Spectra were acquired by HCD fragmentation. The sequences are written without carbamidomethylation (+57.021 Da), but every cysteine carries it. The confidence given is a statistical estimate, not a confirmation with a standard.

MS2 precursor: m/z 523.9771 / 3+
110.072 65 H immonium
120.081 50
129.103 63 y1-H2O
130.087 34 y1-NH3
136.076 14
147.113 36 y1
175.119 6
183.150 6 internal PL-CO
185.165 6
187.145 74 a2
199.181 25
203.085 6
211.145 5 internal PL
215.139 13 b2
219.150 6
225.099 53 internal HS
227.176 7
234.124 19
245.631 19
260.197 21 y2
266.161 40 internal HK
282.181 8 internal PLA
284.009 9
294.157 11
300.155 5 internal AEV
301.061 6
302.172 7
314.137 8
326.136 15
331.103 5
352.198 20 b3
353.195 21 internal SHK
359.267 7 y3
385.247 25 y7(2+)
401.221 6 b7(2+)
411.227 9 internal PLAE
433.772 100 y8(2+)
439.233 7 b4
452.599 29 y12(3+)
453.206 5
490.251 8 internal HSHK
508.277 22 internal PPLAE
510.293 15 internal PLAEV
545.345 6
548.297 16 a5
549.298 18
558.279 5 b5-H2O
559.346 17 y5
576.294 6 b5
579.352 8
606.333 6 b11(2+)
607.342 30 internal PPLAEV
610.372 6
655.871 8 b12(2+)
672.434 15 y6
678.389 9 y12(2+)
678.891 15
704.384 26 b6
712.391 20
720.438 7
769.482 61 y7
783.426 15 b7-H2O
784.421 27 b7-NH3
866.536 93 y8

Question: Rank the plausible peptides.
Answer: {"TLHSHKPPLAEVLK": 0.99}